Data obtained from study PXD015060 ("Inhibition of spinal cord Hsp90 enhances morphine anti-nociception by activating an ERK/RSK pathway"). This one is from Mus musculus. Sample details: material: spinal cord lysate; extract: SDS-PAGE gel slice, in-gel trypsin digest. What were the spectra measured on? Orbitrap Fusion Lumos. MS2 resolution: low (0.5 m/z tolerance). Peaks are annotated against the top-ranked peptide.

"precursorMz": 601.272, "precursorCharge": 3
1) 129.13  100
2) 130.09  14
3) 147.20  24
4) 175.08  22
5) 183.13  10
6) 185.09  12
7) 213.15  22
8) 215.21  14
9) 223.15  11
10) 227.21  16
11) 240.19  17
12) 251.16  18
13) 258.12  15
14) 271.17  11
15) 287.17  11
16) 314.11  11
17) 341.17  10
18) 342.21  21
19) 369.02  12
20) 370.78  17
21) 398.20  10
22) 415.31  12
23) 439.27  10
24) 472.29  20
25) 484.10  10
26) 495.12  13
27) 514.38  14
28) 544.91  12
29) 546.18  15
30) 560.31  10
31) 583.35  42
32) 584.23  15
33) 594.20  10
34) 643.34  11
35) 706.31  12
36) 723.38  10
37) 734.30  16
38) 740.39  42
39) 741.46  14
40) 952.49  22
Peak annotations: 147.20 (y(1)) | 258.12 (b(2)) | 129.13 (y(1)-H2O) | 287.17 (y(3)-H3PO4) | 415.31 (y(4)-H3PO4) | 514.38 (y(5)-H3PO4) | 643.34 (y(6)-H3PO4) | 723.38 (y(6)-H2O) | 740.39 (y(7)-H3PO4) | 370.78 (y(7)-H3PO4^2) | 952.49 (y(9)-H3PO4) | 240.19 (b(2)-H2O) | 594.20 (y(10)^2 or y(5)-H2O)
Candidate sequences:
1) EKEDLHPDPEVQS(+79.97)AK, confident
Formula: C73H117N20O31P | Monoisotopic mass: 1800.7931 Da | Share of listed intensity explained: 43% | Source protein: Neural cell adhesion molecule L1-like protein (Chl1, P70232) | Observed mass: 1800.794 Da | Order not shown by the fragments: E1-K2, E3-A14